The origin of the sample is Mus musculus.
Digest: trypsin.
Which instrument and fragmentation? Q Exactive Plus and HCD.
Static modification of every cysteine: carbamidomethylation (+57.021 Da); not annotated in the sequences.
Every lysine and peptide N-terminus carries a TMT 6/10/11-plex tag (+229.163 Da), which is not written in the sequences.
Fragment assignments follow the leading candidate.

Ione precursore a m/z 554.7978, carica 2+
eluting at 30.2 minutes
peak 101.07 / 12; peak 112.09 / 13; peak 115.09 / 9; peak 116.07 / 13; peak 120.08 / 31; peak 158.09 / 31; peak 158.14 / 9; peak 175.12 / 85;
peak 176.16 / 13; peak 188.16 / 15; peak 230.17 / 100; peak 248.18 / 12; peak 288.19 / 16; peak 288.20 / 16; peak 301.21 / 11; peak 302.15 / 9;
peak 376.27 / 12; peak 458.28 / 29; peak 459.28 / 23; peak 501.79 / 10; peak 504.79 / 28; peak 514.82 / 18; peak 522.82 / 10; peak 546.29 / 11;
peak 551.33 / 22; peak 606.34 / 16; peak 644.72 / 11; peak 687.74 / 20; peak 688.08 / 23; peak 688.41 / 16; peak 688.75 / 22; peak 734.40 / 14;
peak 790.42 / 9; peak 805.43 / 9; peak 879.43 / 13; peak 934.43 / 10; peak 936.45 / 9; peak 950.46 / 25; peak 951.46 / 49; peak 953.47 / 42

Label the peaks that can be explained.
imm. Q (101.07), imm. R-17 (112.09), imm. F (120.08), y1-17 (158.09), y1 (175.12), whole tag (230.17), b1 (301.21), b3 (459.28), p-17(2+) (546.29), b4 (606.34), b5 (734.40), b6 (805.43)

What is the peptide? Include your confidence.
AASFQAER, probability 99%